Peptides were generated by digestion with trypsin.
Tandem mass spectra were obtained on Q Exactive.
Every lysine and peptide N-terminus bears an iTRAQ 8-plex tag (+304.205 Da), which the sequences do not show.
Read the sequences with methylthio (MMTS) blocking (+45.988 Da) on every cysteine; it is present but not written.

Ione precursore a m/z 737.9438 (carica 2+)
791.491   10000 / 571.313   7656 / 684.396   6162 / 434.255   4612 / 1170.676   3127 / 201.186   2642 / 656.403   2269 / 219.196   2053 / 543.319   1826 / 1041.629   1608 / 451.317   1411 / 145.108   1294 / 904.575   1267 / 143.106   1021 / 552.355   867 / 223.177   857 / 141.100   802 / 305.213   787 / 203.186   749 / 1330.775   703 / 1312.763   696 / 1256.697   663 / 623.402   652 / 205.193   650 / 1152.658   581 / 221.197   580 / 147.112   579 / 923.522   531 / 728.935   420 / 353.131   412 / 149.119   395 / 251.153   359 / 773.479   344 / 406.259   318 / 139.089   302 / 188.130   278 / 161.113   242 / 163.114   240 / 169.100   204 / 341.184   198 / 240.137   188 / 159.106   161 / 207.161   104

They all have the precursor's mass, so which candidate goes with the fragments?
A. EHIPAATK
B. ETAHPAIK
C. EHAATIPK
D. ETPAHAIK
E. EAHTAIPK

The answer is A, EHIPAATK. Matched b and y ions: 9 for A, 3 for B, 5 for C, 3 for D and 3 for E.

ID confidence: almost certain
Peaks accounted for: y1 at 451.317, y3 at 623.402, y5 at 791.491, y6 at 904.575, y7 at 1041.629, b1 at 434.255, b2 at 571.313, b3 at 684.396, b6 at 923.522, y5-H2O at 773.479, a1 at 406.259, a2 at 543.319, a3 at 656.403, parent-H2O^2 at 728.935, int. PAAT at 341.184, tag ion at 305.213